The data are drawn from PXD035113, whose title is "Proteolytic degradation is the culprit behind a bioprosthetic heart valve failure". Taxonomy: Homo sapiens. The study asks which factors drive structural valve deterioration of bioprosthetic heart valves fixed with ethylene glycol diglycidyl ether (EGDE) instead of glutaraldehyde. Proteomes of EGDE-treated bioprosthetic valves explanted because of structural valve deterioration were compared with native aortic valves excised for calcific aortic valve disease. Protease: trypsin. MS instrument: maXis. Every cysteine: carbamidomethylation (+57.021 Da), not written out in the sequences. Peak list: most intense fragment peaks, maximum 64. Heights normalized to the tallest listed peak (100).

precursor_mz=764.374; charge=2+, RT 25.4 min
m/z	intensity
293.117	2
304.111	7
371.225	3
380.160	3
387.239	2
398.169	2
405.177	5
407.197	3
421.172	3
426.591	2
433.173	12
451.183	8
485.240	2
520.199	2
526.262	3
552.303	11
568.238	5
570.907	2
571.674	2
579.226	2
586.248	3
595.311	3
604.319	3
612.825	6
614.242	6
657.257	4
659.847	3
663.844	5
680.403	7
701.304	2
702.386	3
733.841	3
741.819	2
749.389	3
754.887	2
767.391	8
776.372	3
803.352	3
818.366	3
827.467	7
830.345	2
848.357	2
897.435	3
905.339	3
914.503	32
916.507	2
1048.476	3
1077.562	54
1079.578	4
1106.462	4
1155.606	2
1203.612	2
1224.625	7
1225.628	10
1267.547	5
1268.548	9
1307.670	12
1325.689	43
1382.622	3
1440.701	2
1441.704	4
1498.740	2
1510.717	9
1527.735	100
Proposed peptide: SDTFYSFKYEIK 0.99
Calculated mass: 1526.7293 Da
Intensity explained: 73%
Backbone bonds with an ion: 9 of 11
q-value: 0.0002
From protein: Kininogen-1 (KNG1, P01042)
Protein's organism: Homo sapiens
Peptide ends: one end was not made by the enzyme
Annotated peaks:
| m/z | ion |
|---|---|
| 304.111 | b3 |
| 371.225 | y3-H2O |
| 380.160 | FYS-H2O internal |
| 398.169 | FYS internal |
| 433.173 | b4-H2O |
| 451.183 | b4 |
| 552.303 | y4 |
| 586.248 | a5 |
| 612.825 | y9²⁺ |
| 614.242 | b5 |
| 680.403 | y5 |
| 827.467 | y6 |
| 830.345 | b7-H2O |
| 848.357 | b7 |
| 914.503 | y7 |
| 1077.562 | y8 |
| 1224.625 | y9 |
| 1225.628 | y9+i |
| 1268.548 | b10 |
| 1307.670 | y10-H2O |
| 1325.689 | y10 |
| 1440.701 | y11 |
| 1527.735 | precursor |